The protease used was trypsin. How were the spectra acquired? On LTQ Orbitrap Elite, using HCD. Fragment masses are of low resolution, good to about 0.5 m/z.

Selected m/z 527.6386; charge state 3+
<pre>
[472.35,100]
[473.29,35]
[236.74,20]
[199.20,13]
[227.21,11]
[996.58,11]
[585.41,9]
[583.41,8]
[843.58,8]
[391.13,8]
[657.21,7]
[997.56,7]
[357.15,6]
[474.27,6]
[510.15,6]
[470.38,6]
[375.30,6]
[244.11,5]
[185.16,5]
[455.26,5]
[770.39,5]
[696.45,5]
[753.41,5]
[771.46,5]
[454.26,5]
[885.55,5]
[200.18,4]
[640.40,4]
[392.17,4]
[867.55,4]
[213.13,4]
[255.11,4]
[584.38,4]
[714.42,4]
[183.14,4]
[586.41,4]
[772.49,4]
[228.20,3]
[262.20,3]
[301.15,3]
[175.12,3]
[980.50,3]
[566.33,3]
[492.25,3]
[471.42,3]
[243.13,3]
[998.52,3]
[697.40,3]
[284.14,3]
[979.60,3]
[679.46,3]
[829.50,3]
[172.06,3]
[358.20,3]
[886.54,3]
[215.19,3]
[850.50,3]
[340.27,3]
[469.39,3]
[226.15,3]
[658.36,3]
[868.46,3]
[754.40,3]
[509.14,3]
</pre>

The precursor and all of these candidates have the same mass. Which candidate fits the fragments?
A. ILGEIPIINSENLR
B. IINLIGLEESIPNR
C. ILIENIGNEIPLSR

C fits best. Matching the b and y ions to the spectrum gives 4 for A, 5 for B and 18 for C.

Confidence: secure
Annotated peaks: 175.12: y1 | 199.20: a2 | 227.21: b2 | 236.74: y4++ | 262.20: y2 | 340.27: b3 | 375.30: y3 | 455.26: y4-NH3 | 469.39: b4 | 472.35: y4 | 473.29: y4 iso1 | 566.33: b5-NH3 | 583.41: b5 | 584.38: b5 iso1 | 585.41: y5 | 586.41: y5 iso1 | 679.46: b6-NH3 | 714.42: y6 | 753.41: b7 | 754.40: b7 iso1 | 867.55: b8 | 885.55: y8 | 886.54: y8 iso1 | 996.58: b9 | 997.56: b9 iso1